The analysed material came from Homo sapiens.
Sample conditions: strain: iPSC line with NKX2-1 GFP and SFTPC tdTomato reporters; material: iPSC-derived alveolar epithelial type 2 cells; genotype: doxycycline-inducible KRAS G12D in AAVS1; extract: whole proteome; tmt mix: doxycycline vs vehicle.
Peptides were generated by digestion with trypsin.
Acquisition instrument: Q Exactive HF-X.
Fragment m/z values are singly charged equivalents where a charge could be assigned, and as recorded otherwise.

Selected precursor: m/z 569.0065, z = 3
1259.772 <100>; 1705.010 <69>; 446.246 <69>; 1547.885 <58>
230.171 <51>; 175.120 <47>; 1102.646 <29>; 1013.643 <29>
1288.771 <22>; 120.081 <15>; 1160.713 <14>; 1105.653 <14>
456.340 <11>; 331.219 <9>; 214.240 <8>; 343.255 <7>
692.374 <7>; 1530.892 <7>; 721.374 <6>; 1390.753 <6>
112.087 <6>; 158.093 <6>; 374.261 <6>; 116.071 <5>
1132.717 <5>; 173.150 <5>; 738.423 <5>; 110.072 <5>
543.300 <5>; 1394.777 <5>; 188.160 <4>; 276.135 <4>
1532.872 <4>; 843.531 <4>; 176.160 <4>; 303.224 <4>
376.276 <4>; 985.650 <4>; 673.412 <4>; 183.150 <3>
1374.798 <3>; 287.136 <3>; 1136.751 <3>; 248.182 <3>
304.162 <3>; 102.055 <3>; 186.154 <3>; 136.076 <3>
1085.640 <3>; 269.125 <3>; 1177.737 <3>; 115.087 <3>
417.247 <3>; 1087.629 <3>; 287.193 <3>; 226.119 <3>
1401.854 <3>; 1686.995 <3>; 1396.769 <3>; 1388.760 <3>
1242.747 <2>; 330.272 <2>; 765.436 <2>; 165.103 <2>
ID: [+229.1629]-TDPLK[+229.1629]FQIER (0.99)
Modified residues: a TMT 6/10/11-plex tag on the N-terminus and a TMT 6/10/11-plex tag on K5; Matched intensity: 68%; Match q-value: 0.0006; Source protein: Large ribosomal subunit protein bL19m (MRPL19, P49406); Protein's organism: Homo sapiens; Precursor neutral mass: 1703.998 Da; Order taken from the database: L4-K5
Fragment ions: 102.06: imm(E), 112.09: imm(R-NH3), 120.08: imm(F), 158.09: y1-NH3, 175.12: y1, 230.17: whole tag, 276.14: int FQ, 287.14: y2-NH3, 303.22: a1, 304.16: y2, 331.22: b1, 417.25: y3, 446.25: b2, 543.30: b3, 692.37: y5, 843.53: int PLK[+229.1629]FQ, 985.65: a5, 1013.64: b5, 1132.72: a6, 1160.71: b6, 1242.75: y8-NH3, 1259.77: y8, 1288.77: b7, 1374.80: y9, 1401.85: b8, 1530.89: b9, 1705.01: precursor